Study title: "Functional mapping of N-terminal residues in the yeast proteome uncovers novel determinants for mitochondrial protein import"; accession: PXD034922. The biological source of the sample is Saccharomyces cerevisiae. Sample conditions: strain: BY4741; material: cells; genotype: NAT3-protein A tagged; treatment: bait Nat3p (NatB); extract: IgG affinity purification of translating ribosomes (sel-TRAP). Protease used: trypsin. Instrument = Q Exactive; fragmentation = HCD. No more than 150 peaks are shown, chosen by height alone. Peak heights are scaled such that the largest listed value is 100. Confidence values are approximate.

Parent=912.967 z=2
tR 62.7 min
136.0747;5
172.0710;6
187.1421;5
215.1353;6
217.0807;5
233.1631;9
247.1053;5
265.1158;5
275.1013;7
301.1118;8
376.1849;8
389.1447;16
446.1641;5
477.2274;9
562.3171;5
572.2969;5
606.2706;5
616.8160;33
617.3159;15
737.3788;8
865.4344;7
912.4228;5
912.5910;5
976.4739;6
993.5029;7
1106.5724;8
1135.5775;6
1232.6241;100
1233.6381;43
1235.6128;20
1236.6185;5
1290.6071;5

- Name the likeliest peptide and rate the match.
  LFDTLELQQNDYVVK
Confidence: 90%

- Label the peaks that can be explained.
  136.0747 is Y immonium, 233.1631 is a2, 376.1849 is b3, 477.2274 is b4, 572.2969 is b5-H2O, 737.3788 is y6, 865.4344 is y7, 976.4739 is y8-NH3, 993.5029 is y8, 1106.5724 is y9, 1235.6128 is y10, 1236.6185 is y10 isotope

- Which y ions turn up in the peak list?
  y6, y7, y8, y9 and y10.